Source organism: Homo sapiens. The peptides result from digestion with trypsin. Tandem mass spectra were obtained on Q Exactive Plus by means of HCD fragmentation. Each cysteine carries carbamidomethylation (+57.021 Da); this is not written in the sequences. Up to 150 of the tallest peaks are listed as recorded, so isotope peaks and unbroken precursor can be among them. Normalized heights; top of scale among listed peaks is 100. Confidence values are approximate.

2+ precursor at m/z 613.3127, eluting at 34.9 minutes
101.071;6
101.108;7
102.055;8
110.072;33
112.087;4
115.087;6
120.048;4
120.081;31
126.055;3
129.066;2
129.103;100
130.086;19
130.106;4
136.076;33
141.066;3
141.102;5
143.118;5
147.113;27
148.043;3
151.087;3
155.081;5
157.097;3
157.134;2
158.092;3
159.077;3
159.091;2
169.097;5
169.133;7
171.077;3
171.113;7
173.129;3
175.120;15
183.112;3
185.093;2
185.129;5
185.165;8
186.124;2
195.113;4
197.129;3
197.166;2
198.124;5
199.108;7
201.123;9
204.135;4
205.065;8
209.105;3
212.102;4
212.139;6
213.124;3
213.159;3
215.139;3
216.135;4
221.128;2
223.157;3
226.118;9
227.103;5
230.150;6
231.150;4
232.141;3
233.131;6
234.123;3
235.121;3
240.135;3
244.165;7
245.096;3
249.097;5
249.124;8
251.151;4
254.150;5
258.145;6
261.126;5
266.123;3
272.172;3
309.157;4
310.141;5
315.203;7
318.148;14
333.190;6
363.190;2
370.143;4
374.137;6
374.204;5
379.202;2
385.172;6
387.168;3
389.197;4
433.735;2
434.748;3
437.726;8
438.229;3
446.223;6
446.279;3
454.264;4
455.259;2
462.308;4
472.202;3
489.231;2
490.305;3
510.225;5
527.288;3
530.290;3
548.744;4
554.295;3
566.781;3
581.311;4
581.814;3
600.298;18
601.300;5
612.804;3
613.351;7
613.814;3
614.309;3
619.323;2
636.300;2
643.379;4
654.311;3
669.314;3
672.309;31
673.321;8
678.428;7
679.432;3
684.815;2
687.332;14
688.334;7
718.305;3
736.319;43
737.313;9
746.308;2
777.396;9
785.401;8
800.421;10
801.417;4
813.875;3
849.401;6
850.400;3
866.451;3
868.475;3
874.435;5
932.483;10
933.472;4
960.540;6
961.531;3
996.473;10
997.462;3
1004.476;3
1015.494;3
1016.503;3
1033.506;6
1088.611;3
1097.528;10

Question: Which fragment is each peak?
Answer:
y1	147.113
y3	363.190
y4	510.225
y6	736.319
y7	849.401
y8	996.473
y9	1097.528
b2	230.150
b4	490.305
y1-H2O	129.103
y1-NH3	130.086
y2-H2O	258.145
y4-CH4SO	446.223
y6-H2O	718.305
y7-CH4SO	785.401
b2-H2O	212.139
b2-NH3	213.124
a1	101.108
a4	462.308
prec-CH4SO++	581.311
int. PEM[Oxidation]	374.137
imm(E)	102.055
imm(F)	120.081
y1-H2O 13C	130.106
prec-CH4SO++ 13C	581.814
y7 13C	850.400

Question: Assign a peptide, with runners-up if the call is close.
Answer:
- KTFLPEM[Oxidation]SEK: very strong, 99%

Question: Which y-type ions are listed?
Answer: y1, y3, y4, y6, y7, y8 and y9.

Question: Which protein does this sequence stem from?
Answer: NADH dehydrogenase [ubiquinone] 1 alpha subcomplex subunit 10, mitochondrial (NDUFA10, O95299), residues 243 to 252.